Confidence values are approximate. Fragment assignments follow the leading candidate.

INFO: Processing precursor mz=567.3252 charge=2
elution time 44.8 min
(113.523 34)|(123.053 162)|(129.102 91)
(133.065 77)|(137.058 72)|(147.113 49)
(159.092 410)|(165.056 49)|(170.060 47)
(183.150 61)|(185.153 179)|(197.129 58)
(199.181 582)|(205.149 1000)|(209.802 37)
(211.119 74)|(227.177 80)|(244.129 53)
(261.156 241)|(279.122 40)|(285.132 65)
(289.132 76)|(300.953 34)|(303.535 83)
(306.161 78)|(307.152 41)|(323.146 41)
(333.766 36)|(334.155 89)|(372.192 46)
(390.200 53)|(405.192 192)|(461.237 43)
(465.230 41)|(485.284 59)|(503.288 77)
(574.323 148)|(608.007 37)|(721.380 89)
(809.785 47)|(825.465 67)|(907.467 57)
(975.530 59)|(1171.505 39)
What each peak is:
147.113	y1
261.156	y2
390.200	y3
503.288	y4
574.323	y5
721.380	y6
907.467	y7
227.177	b2
129.102	y1-H2O
244.129	y2-NH3
372.192	y3-H2O
199.181	a2
405.192	int(WFA)
461.237	int(FALE)
159.092	immonium W
Candidates:
1. IIWFALENK (confidence 0.99)
Modified residues: none
Calculated mass: 1132.6281 Da
Intensity explained: 44%
Cleavages seen: 7 of 8
From protein: S-layer protein (PFDSM3638_07005, A0A5C0XQN4)
Neutral mass: 1132.636 Da
Order not shown by the fragments: none

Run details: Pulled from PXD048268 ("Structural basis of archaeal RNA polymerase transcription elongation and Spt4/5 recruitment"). The sample was sourced from Pyrococcus furiosus. Sample conditions: material: His-tag affinity eluate from cell lysate; genotype: His-tagged rpoD (RNA polymerase subunit D); treatment: pulldown bait: His-tagged RNA polymerase; time: 12 hours growth; medium: half-strength SME with yeast extract, peptone, pyruvate; setting: 95 °C, anaerobic. Digestion of the proteins employed trypsin. These spectra were measured on Q Exactive HF.